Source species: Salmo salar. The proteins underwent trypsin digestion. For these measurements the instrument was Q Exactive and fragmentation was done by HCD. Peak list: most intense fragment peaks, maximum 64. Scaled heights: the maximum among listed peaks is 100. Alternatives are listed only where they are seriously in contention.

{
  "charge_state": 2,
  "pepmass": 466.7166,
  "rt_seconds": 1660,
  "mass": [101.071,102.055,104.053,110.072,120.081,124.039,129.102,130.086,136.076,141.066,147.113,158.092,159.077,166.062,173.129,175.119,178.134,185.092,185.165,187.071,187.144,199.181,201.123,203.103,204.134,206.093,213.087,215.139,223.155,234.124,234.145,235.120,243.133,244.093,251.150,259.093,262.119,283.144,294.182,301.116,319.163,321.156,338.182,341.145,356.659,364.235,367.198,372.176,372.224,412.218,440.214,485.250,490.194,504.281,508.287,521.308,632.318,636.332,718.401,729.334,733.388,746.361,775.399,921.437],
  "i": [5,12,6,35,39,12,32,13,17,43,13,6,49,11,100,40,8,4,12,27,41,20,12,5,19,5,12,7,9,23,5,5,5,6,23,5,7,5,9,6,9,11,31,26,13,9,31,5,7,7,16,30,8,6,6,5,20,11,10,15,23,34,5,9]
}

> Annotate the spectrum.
{"175.119": "y1 +R", "338.182": "y2 +Y", "485.250": "y3 +F", "632.318": "y4 +F", "746.361": "y5 +N", "187.071": "b2 +GE", "301.116": "b3 +N", "158.092": "y1-NH3", "321.156": "y2-NH3", "729.334": "y5-NH3", "159.077": "a2", "102.055": "immonium E", "120.081": "immonium F", "136.076": "immonium Y"}

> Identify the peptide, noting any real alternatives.
GENFFYR (near certain)

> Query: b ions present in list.
b2 and b3.